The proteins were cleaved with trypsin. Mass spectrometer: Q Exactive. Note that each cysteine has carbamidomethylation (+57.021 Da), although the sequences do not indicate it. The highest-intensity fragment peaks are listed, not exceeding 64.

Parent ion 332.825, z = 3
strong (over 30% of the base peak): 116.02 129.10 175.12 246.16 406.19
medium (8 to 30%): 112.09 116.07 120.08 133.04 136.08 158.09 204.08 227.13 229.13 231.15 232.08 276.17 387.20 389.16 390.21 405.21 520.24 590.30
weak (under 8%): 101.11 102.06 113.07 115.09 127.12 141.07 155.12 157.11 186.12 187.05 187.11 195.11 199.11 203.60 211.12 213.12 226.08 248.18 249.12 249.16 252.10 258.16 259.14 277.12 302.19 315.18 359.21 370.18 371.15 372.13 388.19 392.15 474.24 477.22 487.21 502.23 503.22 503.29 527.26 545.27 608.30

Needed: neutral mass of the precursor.
995.453 Da [(m/z − 1.00728) × 3].

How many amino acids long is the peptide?
8 amino acid residues.

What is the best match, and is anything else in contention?
KFEDACAR
Est. probability: 0.99

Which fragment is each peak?
246.16 y2, 406.19 y3, 175.12 y1, 133.04 immonium C(cam), 520.24 b4, 158.09 y1-NH3, 389.16 y3-NH3, 120.08 immonium F, 204.08 int(AC-CO), 229.13 y2-NH3, 276.17 b2, 405.21 b3, 387.20 b3-H2O, 232.08 int(AC), 112.09 immonium R-NH3, 258.16 b2-H2O, 392.15 int(FED), 477.22 y4, 259.14 b2-NH3, 102.06 immonium E, 277.12 int(FE), 503.22 b4-NH3, 502.23 b4-H2O, 101.11 a1, 249.12 int(FE-CO), 248.18 a2, 203.60 y3²⁺, 157.11 y1-H2O

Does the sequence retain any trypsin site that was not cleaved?
Total missed: 1 (after K1).

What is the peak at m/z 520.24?
It is b4 at m/z 520.24: the first 4 residues (KFED), charge 1+.

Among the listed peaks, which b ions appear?
b2, b3 and b4.